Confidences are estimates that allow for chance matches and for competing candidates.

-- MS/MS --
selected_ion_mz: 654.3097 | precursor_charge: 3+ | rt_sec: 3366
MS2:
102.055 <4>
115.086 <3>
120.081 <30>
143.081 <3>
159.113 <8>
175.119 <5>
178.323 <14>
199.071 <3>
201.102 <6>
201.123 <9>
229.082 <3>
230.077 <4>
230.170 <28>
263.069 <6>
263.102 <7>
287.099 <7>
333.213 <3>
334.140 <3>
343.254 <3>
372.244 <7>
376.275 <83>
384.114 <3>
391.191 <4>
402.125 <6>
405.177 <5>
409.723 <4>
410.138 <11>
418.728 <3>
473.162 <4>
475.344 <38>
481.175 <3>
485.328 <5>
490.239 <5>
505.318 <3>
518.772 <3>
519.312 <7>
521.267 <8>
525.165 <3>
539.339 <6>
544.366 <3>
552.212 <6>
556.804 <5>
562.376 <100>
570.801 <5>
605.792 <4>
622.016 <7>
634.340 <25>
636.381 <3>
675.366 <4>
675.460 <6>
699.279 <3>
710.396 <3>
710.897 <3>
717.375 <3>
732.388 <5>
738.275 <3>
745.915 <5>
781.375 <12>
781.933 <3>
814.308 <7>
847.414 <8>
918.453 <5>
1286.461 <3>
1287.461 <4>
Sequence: AAFDM(ox)FDADGGGDISVK(tmt)
Confidence in the match: 99%
Elemental formula: C82[13C]4H130N19[15N]O30S
Theoretical neutral mass: 1959.9087 Da
Explained intensity: 63%
Backbone bonds with an ion: 9 of 16
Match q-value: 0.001
Protein match: Troponin C, skeletal muscle (Tnnc2, P20801)
Location: 22-38
Precursor neutral mass: 1959.907 Da
Order not fixed by the main ion series: F3-D4, A8-D13
Fragment annotation: a2 at 115.086 | imm. F at 120.081 | b2 at 143.081 | int(IS) at 201.123 | int(DGG) at 230.077 | tag ion at 230.170 | int(DM(ox)) at 263.069 | int(FD) at 263.102 | int(DGGG) at 287.099 | int(AFD) at 334.140 | y1 at 376.275 | b4 at 405.177 | int(FDM(ox)) at 410.138 | y2 at 475.344 | int(AFDM(ox)) at 481.175 | int(DM(ox)FD) at 525.165 | y3-H2O at 544.366 | b5 at 552.212 | y3 at 562.376 | y4 at 675.460 | b6 at 699.279 | b7 at 814.308 | b13 at 1286.461 | b13 isotope at 1287.461

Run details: The sample was obtained from Mus musculus. The sample: strain: C57BL/6J; material: quadriceps muscle; extract: TiO2 phosphopeptide enrichment (acetyl-lysine flow-through); sex: female; mixed groups: young, aged, aged + Corylin, pooled reference. Digestion protease: trypsin. Tandem mass spectra were obtained on Orbitrap Fusion Lumos.